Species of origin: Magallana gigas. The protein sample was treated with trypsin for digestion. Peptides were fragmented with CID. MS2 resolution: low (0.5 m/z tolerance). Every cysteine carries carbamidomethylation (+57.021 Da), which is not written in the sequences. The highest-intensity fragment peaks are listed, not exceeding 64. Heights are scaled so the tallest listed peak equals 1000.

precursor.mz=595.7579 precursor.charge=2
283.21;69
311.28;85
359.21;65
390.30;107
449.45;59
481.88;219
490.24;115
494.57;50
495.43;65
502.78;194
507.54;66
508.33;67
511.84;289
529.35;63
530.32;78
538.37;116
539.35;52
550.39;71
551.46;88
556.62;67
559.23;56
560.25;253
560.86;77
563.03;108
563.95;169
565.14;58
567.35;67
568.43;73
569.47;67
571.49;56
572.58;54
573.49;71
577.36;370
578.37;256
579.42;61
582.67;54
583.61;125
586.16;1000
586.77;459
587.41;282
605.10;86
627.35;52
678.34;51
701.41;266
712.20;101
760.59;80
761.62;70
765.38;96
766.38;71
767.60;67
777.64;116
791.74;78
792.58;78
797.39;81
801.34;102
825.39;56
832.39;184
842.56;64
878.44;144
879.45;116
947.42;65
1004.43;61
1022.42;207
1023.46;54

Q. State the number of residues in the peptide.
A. 11 residues in total.

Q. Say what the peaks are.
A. b4+ 359.21 | y3+ 390.30 | b5+ 490.24 | y9++ 502.78 | y10++ 538.37 | y5-H2O+ 568.43 | precursor-H2O++ 586.77 | b6+ 605.10 | y6+ 701.41 | b8+ 801.34 | y7+ 832.39 | y8+ 947.42 | y9+ 1004.43

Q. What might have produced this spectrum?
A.
* DAGDMDPVSQR - 0.99

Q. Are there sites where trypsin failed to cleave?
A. Count: 0.

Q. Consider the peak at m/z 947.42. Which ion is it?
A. The ion at m/z 947.42 is y8+, corresponding to the last 8 residues (DMDPVSQR), charge 1+.